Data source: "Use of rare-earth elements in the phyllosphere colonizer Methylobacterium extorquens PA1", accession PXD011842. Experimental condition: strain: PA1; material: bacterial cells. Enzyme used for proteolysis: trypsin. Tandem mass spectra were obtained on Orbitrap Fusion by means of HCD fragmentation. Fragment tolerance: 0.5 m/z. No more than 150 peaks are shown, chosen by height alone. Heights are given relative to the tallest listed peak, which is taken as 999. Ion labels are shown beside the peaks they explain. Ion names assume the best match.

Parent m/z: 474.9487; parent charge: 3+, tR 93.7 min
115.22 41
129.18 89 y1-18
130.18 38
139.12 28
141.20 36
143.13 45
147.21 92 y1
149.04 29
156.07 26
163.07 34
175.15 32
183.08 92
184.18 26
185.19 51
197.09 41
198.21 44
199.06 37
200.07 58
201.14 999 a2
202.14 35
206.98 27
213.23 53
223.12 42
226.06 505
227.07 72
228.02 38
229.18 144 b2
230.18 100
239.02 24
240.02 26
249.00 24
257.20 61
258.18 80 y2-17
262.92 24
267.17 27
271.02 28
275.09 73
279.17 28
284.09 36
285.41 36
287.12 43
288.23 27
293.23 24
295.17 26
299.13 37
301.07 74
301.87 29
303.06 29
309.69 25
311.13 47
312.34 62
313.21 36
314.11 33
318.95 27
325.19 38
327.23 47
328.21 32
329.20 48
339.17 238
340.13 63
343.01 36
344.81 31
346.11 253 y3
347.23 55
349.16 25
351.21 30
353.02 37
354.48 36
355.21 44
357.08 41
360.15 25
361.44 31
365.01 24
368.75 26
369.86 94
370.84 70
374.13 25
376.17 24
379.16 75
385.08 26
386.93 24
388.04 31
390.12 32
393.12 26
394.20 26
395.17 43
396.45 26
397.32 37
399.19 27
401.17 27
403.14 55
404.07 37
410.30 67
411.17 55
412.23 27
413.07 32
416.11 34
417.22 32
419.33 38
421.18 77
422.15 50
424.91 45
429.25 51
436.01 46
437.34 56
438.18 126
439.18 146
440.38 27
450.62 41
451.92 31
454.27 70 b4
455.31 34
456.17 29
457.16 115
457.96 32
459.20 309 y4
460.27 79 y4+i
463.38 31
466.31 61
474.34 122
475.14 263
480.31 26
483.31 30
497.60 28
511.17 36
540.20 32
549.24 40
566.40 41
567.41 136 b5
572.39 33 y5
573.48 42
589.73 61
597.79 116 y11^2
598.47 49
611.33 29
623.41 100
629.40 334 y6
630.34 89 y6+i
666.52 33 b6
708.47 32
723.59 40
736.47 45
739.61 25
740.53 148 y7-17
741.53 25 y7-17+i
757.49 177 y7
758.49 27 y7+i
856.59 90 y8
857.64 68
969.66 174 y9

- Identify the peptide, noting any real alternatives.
  DLPQIVQGIIAQK
Confidence: confident, 99%

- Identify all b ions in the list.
  b2, b4, b5 and b6.

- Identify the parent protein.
  Adenosyl-hopene transferase HpnH (hpnH, A0A1S1P3Y7), residues 88 to 100.

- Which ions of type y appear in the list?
  y1, y3, y4, y5, y6, y7, y8, y9 and y11.